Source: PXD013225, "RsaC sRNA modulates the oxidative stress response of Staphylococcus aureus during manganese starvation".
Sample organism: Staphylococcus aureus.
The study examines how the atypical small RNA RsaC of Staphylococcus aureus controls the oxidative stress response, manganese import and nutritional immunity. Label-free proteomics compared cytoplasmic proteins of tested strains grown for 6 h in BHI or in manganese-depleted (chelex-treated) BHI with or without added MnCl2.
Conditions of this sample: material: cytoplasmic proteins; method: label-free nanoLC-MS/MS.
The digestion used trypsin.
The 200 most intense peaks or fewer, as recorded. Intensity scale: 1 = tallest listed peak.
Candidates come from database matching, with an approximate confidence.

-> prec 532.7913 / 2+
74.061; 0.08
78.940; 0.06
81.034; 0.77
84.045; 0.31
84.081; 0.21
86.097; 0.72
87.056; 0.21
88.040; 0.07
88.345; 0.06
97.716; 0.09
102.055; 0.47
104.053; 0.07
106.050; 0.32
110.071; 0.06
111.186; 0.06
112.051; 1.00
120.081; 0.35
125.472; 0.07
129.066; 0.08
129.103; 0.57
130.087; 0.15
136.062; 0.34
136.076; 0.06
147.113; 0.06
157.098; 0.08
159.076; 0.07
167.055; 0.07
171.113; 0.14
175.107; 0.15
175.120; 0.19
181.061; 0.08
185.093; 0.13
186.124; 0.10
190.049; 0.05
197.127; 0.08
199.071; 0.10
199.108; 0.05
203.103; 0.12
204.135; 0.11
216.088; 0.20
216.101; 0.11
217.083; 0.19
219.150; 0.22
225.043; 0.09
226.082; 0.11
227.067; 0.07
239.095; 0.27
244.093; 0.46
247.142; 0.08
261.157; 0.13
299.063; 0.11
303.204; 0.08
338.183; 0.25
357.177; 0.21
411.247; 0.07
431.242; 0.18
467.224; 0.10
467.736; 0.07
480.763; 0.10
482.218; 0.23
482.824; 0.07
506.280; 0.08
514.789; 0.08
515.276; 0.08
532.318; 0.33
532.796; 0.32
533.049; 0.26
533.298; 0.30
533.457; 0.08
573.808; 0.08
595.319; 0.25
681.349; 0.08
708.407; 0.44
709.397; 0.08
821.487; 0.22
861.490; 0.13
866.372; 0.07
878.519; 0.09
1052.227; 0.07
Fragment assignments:
86.097 → imm L/I
102.055 → imm E
244.093 → b2
708.407 → y5
84.045 → imm E-H2O
595.319 → y4
338.183 → y2
821.487 → y6
357.177 → b3
84.081 → imm K-NH3
87.056 → a1
175.120 → y1
226.082 → b2-H2O
216.101 → a2
467.224 → y3
411.247 → y6^2
227.067 → b2-NH3
136.076 → imm Y
Rank 1: NEIIKEYR
Confidence: confident
Mods: none | Chemical formula: C47H77N13O15 | Precursor error: +1.7 ppm | Backbone bonds with an ion: 6 of 7 | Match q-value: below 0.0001 | Precursor neutral mass: 1063.568 Da